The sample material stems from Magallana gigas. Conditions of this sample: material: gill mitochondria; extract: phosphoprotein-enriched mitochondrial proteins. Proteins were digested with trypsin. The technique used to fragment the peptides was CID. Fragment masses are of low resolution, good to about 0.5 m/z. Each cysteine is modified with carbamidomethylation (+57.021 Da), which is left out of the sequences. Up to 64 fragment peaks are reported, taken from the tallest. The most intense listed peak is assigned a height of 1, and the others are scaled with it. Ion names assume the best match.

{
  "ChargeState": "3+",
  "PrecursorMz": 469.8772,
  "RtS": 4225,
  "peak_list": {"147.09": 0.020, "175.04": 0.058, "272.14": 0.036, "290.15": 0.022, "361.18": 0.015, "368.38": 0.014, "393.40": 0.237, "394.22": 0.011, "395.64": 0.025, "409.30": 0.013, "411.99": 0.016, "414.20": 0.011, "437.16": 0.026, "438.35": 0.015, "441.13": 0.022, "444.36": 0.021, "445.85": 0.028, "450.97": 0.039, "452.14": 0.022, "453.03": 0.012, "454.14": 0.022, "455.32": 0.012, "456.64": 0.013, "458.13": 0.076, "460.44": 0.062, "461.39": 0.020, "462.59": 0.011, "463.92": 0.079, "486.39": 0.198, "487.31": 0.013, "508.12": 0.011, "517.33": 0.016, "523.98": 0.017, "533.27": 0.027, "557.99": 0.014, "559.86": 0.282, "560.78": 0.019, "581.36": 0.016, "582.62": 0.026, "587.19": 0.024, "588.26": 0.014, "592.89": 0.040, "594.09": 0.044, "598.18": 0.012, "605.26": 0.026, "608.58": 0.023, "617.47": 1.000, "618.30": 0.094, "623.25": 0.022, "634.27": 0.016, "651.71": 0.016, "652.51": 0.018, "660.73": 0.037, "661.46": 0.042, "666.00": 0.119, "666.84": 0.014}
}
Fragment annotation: 617.47 is y10++ or b11++ | 559.86 is y9++ or b10++ | 393.40 is y6++ | 486.39 is y8++ | 450.97 is y7++ | 660.73 is y11++ | 437.16 is b4 | 623.25 is b6 | 147.09 is a2
Suggested sequence: SSDFADYGFKDR [firm, 99%]
Modified residues: none | Monoisotopic mass: 1406.6103 Da | Precursor mass error: -0.3 ppm | Share of listed intensity explained: 59% | Bonds covered: 4 of 11 | Stretches of unproven order: S2-F4, Y7-R12